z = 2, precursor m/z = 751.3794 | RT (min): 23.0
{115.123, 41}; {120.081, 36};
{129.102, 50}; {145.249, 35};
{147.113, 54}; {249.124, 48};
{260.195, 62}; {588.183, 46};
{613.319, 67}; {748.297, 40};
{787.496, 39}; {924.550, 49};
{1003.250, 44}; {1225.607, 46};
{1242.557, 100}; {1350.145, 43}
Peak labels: 147.113 = y_1 +K | 260.195 = y_2 +L | 787.496 = y_7 | 924.550 = y_8 +H | 613.319 = y_11(2+) +GDE | 1242.557 = b_11 | 129.102 = y_1-18 | 249.124 = a_2 | 120.081 = Imm-F
Sequence: FEGDEHLDTVVLK
Chance of being right: 0.90
Alternative assignments: nothing close
Modified residues: none | Elemental formula: C67H104N16O23 | Theoretical neutral mass: 1500.7460 Da | Precursor mass error: -1.2 ppm | Explained intensity: 63% | Cleavages seen: 5 of 12 | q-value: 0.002 | Protein: FAD-binding protein (CPZ25_013410, A0A4P9CC13) | Position in protein: 212-224 | Organism: Eubacterium maltosivorans | Precursor neutral mass: 1500.744 Da | Residues the ladder does not order: F1-E2, G3-E5, L7-V11

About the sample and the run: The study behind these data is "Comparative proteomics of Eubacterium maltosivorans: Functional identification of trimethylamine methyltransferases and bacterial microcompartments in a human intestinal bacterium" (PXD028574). The sample is from Eubacterium maltosivorans. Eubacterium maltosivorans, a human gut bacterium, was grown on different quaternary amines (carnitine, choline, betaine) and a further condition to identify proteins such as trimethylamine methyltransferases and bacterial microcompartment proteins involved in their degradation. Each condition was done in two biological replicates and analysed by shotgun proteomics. The sample: material: cells; medium: basal medium with 2.5 g/L peptone and 2.5 g/L yeast extract; treatment: betaine; dose: 20 mM; time: late exponential phase. The protease here was trypsin. Tandem mass spectra were obtained on Orbitrap Exploris 480 by means of HCD fragmentation.